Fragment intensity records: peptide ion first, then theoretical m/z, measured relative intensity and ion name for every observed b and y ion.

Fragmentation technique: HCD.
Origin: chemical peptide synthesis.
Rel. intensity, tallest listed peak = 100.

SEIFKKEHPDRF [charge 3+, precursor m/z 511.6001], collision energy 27
166.086 8 y1+
217.082 50 b2+
267.637 13 y4++
322.187 4 y2+
330.166 10 b3+
336.167 4 y5++
400.688 2 y6++
437.214 2 y3+
464.735 14 y7++
500.267 41 b8++
528.783 34 y8++
534.267 46 y4+
602.317 89 y9++
606.306 3 b10++
658.859 100 y10++
671.326 9 y5+
723.380 6 y11++
800.369 7 y6+
862.467 2 b7+
928.464 6 y7+
999.526 4 b8+

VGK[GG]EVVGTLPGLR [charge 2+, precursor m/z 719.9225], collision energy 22
175.119 7 y1+
345.224 2 y3+
399.235 29 b3+
442.277 69 y4+
528.278 30 b4+
555.361 18 y5+
627.346 53 b5+
632.867 1 b12++
641.878 33 y11++
656.409 12 y6+
670.388 18 y12++
713.430 100 y7+
726.414 70 b6+
783.436 9 b7+
812.499 71 y8+
884.484 14 b8+
911.567 36 y9+
997.568 43 b9+
1040.610 33 y10+
1264.726 6 b12+

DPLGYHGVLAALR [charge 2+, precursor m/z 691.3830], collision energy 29
175.119 5 y1+
213.087 6 b2+
288.203 1 y2+
326.171 4 b3+
359.240 2 y3+
383.193 11 b4+
418.759 14 y8++
430.277 4 y4+
500.290 4 y9++
528.801 20 y10++
543.361 6 y5+
546.256 7 b5+
585.343 14 y11++
633.870 100 y12++
642.430 3 y6+
683.315 6 b6+
699.451 26 y7+
740.336 1 b7+
836.510 21 y8+
839.405 1 b8+
999.573 5 y9+
1056.595 13 y10+
1169.679 3 y11+

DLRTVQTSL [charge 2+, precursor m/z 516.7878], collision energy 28
132.102 43 y1+
219.134 77 y2+
229.118 4 b2+
293.171 2 b5++
320.182 17 y3+
357.201 18 b6++
385.219 20 b3+
407.725 18 b7++
448.240 4 y4+
451.241 5 b8++
486.267 9 b4+
585.336 48 b5+
713.394 100 b6+
804.457 6 y7+
814.442 69 b7+
901.474 39 b8+

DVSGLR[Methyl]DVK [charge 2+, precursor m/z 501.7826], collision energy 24
147.113 14 y1+
215.103 15 b2+
246.181 82 y2+
302.135 2 b3+
351.219 2 y6++
394.735 25 y7++
444.269 24 y8++
531.325 2 y4+
642.357 6 b6+
701.430 9 y6+
757.384 100 b7+
788.462 39 y7+
856.452 16 b8+

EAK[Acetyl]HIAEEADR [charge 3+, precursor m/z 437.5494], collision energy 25
175.119 18 y1+
181.095 4 y3++
201.087 9 b2+
290.146 16 y2+
310.138 2 y5++
311.171 2 b5++
345.656 3 y6++
346.690 2 b6++
361.183 58 y3+
371.193 3 b3+
402.198 16 y7++
470.728 21 y8++
490.226 100 y4+
508.251 6 b4+
555.781 24 y9++
591.299 9 y10++
619.268 68 y5+
621.336 4 b5+
690.305 32 y6+
692.373 2 b6+
803.389 26 y7+
821.415 1 b7+

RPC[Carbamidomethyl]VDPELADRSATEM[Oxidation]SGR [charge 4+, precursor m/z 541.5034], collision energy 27
175.119 3 y1+
207.600 5 b3++
232.140 2 y2+
254.161 16 b2+
314.647 10 b5++
319.172 7 y3+
363.174 7 b6++
414.192 17 b3+
427.687 7 y8++
437.210 6 y12+++
466.208 9 y4+
484.237 6 b8++
505.738 6 y9++
512.575 53 y14+++
513.260 20 b4+
563.251 22 y10++
595.250 6 y5+
598.770 100 y11++
628.287 87 b5+
655.312 88 y12++
719.833 23 y13++
725.340 15 b6+
734.354 7 b13++
768.360 32 y14++
784.878 5 b14++
849.399 3 b15++
854.383 48 b7+
967.467 3 b8+